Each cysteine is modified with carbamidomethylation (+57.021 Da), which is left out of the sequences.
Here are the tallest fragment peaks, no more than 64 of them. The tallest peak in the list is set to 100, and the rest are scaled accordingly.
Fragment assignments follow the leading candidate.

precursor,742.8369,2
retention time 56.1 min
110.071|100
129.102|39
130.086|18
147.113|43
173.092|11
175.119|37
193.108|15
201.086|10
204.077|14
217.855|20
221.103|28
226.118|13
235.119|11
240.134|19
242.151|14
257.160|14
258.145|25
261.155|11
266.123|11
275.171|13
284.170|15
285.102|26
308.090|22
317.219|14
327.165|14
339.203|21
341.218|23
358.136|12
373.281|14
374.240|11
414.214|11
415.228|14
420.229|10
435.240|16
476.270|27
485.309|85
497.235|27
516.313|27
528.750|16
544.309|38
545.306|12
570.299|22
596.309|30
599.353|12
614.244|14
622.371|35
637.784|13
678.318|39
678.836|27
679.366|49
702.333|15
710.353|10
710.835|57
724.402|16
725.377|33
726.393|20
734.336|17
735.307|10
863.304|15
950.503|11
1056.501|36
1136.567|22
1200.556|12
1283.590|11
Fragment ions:
| m/z | ion |
|---|---|
| 147.11 | y(1) +K |
| 275.17 | y(2) +Q |
| 622.37 | y(5) +PHL |
| 1200.56 | y(11) |
| 285.10 | b(2) +HM[Oxidation] |
| 863.30 | b(8) |
| 129.10 | y(1)-H2O |
| 130.09 | y(1)-NH3 |
| 257.16 | y(2)-H2O |
| 258.15 | y(2)-NH3 |
| 950.50 | y(9)-CH4SO |
| 1136.57 | y(11)-CH4SO |
| 221.10 | b(2)-CH4SO |
| 710.84 | parent-CH4SO²⁺ |
| 110.07 | imm(H) |
Candidate: HM[Oxidation]ADSM[Oxidation]GTPHLQK
Posterior probability: 0.90
Mods: oxidation on M2 and oxidation on M6 | Bonds covered: 4 of 12 | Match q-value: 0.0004 | Species: Danio rerio | Residues whose order the peaks leave open: H1-M2, A3-T8, P9-L11

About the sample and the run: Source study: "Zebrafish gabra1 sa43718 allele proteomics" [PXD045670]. The analysed material came from Danio rerio. Conditions of this sample: material: whole brain homogenate. The proteins were cleaved with trypsin. What were the spectra measured on? Q Exactive.